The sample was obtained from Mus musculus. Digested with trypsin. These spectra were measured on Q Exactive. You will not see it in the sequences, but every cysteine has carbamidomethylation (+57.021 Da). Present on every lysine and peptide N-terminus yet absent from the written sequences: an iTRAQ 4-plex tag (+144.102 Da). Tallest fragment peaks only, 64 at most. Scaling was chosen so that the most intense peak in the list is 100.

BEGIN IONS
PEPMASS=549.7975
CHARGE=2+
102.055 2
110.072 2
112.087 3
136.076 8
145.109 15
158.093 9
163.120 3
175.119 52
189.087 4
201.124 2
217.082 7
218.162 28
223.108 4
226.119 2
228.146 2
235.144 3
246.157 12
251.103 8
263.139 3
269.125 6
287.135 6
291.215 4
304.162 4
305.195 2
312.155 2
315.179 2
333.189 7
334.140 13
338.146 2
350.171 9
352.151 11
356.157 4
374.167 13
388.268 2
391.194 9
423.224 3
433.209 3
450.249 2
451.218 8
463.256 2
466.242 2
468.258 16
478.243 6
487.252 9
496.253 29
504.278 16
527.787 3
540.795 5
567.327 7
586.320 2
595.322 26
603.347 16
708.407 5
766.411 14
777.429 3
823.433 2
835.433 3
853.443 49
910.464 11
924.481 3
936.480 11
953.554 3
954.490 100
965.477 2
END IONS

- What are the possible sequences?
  {"TSYVLSER": "firm"}

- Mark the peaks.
  102.055 = Imm-E; 112.087 = Imm-R-NH3; 136.076 = Imm-Y; 145.109 = whole tag; 158.093 = y1-NH3; 175.119 = y1; 189.087 = int. SE-CO; 201.124 = int. LS; 217.082 = int. SE; 218.162 = a1; 223.108 = int. SY-CO; 235.144 = int. YV-CO; 246.157 = b1; 251.103 = int. SY; 263.139 = int. YV; 287.135 = y2-NH3; 304.162 = y2; 305.195 = a2; 315.179 = b2-H2O; 333.189 = b2; 350.171 = int. SYV; 374.167 = y3-NH3; 391.194 = y3; 463.256 = int. SYVL; 468.258 = a3; 478.243 = b3-H2O; 487.252 = y4-NH3; 496.253 = b3; 504.278 = y4; 540.795 = precursor-H2O^2+; 567.327 = a4; 586.320 = y5-NH3; 595.322 = b4; 603.347 = y5; 708.407 = b5; 766.411 = y6; 777.429 = b6-H2O; 835.433 = y7-H2O; 853.443 = y7; 924.481 = b7

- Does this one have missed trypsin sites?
  Missed sites: 0.